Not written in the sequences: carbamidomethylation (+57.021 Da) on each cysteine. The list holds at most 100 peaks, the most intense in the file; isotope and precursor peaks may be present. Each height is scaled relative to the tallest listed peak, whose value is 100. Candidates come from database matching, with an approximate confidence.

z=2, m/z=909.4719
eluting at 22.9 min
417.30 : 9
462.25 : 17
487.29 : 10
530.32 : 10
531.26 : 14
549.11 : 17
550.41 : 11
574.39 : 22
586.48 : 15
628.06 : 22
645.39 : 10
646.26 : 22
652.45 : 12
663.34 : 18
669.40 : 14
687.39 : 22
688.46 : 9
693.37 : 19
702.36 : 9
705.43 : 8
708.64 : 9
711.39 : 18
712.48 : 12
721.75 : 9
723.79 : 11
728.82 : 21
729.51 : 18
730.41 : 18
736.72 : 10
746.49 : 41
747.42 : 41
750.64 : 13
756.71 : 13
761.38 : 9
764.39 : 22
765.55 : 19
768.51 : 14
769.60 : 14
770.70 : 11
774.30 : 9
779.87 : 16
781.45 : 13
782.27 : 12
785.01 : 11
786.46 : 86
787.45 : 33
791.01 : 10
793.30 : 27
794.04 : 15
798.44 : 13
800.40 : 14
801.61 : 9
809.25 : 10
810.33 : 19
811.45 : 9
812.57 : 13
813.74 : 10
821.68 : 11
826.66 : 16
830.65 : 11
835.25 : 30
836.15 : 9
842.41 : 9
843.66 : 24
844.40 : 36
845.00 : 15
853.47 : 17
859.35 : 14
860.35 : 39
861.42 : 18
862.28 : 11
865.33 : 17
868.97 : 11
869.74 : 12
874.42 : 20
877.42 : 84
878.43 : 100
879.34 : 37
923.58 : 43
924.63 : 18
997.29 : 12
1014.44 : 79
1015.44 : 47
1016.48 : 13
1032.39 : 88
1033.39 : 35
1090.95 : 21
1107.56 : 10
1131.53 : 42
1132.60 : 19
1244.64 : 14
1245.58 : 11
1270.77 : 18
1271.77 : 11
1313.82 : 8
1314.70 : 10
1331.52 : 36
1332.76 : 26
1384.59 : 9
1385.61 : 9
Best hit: ISASKSIVHPSYNSNTL
Match confidence: 99%
Close rivals: nothing close
Modified residues: none
Formula: C79H128N22O27
Mass error: -1.5 ppm
Backbone bonds with an ion: 9 of 16
Source protein: Serine protease 1 (PRSS1, P00760)
Position in protein: 88-104
Protein's organism: Bos taurus
Measured neutral mass: 1816.929 Da
Annotation:
- 711.39: y6+
- 798.44: y7+
- 1032.39: y9+
- 1131.53: y10+
- 1244.64: y11+
- 1331.52: y12+
- 487.29: b5+
- 574.39: b6+
- 687.39: b7+
- 786.46: b8+
- 923.58: b9+
- 1107.56: b11+
- 1270.77: b12+
- 1384.59: b13+
- 531.26: y5-NH3+
- 669.40: b7-H2O+
- 768.51: b8-H2O+
- 688.46: b7+ iso1
- 787.45: b8+ iso1
- 924.63: b9+ iso1
- 1033.39: y9+ iso1
- 1132.60: y10+ iso1
- 1245.58: y11+ iso1
- 1271.77: b12+ iso1
- 1385.61: b13+ iso1

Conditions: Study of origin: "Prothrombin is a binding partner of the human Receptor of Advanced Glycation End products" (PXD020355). Taxon: Homo sapiens. Sample conditions: material: plasma; extract: pull-down eluate, SDS-PAGE gel band, trypsin and chymotrypsin in-gel digest; fraction: gel spot 35. Digested with chymotrypsin. Acquisition details: instrument LTQ Orbitrap, fragmentation CID. The fragment scans are low resolution (about ±0.5 m/z).